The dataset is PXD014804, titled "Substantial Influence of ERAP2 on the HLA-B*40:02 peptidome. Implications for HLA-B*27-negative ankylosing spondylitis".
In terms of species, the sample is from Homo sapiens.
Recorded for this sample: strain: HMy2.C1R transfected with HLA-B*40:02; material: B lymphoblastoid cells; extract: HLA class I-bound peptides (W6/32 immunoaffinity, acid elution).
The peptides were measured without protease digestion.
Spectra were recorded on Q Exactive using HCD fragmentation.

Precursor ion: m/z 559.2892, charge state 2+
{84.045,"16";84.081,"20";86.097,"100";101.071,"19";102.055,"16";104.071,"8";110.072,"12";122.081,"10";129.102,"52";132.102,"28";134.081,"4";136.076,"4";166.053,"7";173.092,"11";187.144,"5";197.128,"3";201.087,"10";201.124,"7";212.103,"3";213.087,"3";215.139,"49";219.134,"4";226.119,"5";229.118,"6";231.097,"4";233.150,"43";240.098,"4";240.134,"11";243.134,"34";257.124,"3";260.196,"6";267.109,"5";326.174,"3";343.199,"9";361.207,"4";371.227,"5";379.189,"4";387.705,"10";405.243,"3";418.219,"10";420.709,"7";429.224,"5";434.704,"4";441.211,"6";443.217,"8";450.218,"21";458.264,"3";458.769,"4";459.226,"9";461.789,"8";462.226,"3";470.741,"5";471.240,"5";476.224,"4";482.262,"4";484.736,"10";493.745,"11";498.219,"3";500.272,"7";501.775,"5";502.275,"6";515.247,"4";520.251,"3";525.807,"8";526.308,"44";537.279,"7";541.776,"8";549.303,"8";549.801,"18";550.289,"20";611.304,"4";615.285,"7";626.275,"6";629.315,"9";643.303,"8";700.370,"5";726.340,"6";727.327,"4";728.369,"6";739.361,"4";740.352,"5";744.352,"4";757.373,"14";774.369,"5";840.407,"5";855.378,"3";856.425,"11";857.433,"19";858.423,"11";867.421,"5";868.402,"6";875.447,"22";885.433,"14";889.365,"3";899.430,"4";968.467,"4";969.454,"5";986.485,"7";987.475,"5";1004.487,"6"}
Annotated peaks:
* 132.10 = y1
* 233.15 = y2
* 361.21 = y3
* 875.45 = y7
* 1004.49 = y8
* 243.13 = b2
* 371.23 = b3
* 500.27 = b4
* 629.32 = b5
* 757.37 = b6
* 379.19 = b6++
* 885.43 = b7
* 443.22 = b7++
* 986.49 = b8
* 493.75 = b8++
* 343.20 = y3-H2O
* 857.43 = y7-H2O
* 858.42 = y7-NH3
* 429.22 = y7-H2O++
* 987.48 = y8-NH3
* 482.26 = b4-H2O
* 611.30 = b5-H2O
* 739.36 = b6-H2O
* 740.35 = b6-NH3
* 867.42 = b7-H2O
* 868.40 = b7-NH3
* 434.70 = b7-NH3++
* 968.47 = b8-H2O
* 969.45 = b8-NH3
* 484.74 = b8-H2O++
* 215.14 = a2
* 550.29 = parent-H2O++
* 257.12 = internal-QQ
* 515.25 = internal-KEEQ
* 84.05 = Imm-E-H2O
* 84.08 = Imm-K-NH3
* 86.10 = Imm-L/I
* 101.07 = Imm-Q
* 102.06 = Imm-E
What it could be:
* LEKEEQQTL [99%]
PTMs: none | Formula: C47H80N12O19 | Calculated mass: 1116.5663 Da | Error: -2.2 ppm | Explained intensity: 54% | Bond coverage: 8 of 8 | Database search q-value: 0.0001 | Source protein: E3 ubiquitin-protein ligase TRIM38 (TRIM38, O00635) | Position in protein: 201-209 | Protein's organism: Homo sapiens